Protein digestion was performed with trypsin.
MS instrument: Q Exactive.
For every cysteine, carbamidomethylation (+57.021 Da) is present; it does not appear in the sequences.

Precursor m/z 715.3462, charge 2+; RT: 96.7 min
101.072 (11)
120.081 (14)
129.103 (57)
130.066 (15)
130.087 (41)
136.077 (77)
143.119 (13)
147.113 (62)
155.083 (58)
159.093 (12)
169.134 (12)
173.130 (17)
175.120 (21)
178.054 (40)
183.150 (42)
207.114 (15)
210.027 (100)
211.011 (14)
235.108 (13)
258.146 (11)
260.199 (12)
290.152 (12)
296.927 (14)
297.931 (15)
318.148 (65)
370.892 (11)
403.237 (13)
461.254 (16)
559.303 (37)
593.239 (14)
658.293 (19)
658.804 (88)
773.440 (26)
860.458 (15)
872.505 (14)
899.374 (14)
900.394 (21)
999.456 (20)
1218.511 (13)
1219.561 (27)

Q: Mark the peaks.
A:
mz,ion
101.072,Imm-Q
129.103,y1-H2O
130.087,y1-NH3
136.077,Imm-Y
147.113,y1
159.093,Imm-W
183.150,a2
258.146,y2-NH3
318.148,PGY internal
461.254,y3
658.804,y10 2+
900.394,y6
999.456,y7
1219.561,y9

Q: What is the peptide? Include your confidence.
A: LPGYVM(ox)YEWQK, probability 0.99